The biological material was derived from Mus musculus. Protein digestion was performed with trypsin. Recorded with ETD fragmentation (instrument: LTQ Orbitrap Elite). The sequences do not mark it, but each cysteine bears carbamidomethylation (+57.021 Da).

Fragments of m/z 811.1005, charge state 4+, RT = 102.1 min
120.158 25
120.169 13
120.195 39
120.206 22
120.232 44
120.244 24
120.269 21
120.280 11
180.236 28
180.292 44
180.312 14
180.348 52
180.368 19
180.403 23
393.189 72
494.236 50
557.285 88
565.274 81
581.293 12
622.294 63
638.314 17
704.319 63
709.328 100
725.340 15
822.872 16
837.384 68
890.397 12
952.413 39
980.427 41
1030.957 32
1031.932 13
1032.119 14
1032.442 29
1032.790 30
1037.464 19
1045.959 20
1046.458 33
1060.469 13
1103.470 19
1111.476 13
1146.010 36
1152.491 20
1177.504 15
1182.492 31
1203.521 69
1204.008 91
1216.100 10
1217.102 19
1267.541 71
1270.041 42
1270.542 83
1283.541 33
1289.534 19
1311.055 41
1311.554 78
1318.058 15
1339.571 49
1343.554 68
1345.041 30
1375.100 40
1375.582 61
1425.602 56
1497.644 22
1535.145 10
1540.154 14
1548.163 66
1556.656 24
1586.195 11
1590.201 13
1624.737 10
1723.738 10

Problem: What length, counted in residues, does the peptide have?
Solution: It has 28 residues.

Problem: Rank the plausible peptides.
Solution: MTVAHM(+15.99)WFDNQIHEADTTEDQSGATFDK, probability 0.99

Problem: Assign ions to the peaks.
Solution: 581.29 = y5 | 638.31 = y6 | 393.19 = z3 | 494.24 = z4 | 565.27 = z5 | 622.29 = z6 | 709.33 = z7 | 837.38 = z8 | 952.41 = z9 | 1182.49 = z11 | 1283.54 = z12 | 1045.96 = z19^2 | 1103.47 = z20^2 | 1270.04 = z22^2 | 1343.55 = z23^2 | 1032.12 = z27^3 | 557.29 = c5 | 704.32 = c6 | 890.40 = c7 | 1037.46 = c8 | 1152.49 = c9 | 822.87 = c13^2 | 980.43 = c16^2 | 1030.96 = c17^2 | 1146.01 = c19^2 | 1203.52 = c20^2 | 1267.54 = c21^2 | 1311.06 = c22^2 | 1339.57 = c23^2 | 1375.10 = c24^2 | 1425.60 = c25^2 | 1556.66 = c27^2 | 1046.46 = z19^2 13C | 1270.54 = z22^2 13C | 1311.55 = c22^2 13C

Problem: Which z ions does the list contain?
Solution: z3, z4, z5, z6, z7, z8, z9, z11, z12, z19, z20, z22, z23 and z27.